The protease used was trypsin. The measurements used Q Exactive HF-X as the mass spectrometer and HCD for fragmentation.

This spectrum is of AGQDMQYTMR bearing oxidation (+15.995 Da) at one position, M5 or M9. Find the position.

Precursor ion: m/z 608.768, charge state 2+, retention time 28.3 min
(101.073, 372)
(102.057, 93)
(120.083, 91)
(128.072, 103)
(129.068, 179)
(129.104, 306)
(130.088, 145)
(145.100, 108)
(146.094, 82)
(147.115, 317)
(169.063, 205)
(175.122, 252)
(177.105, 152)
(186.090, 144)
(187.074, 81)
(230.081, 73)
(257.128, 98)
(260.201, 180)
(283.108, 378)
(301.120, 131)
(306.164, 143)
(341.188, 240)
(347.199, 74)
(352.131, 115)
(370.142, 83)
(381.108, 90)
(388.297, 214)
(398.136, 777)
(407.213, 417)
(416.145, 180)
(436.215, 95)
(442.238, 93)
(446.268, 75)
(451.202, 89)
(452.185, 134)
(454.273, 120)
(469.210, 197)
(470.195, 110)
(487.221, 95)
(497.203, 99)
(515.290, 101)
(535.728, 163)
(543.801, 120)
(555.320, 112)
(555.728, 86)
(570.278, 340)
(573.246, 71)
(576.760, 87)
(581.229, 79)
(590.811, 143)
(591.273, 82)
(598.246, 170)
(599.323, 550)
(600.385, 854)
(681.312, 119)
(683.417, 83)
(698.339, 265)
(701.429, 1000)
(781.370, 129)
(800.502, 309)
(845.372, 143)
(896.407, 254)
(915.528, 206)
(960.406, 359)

y3 at 407.213, y4 at 570.278 and y5 at 698.339 will fit M5 but will not fit M9. Site assignment: M5 (AGQDM(+15.99)QYTMR).

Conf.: 0.99
Assignments:
101.073  a2
129.068  b2
175.122  y1
257.128  b3
306.164  y2
407.213  y3
535.728  y8-H2O^2+
570.278  y4
573.246  y9^2+
681.312  y5-NH3
698.339  y5
845.372  y6
896.407  y7-CH4SO
960.406  y7
Probably mixed in: EGNDVTPDKLK, 2+, precursor 608.33. Ions: y1 147.115, b2 187.074, y2 260.201, b3 301.120, y3 388.297, b4 416.145, y6 701.429, y7 800.502, y8 915.528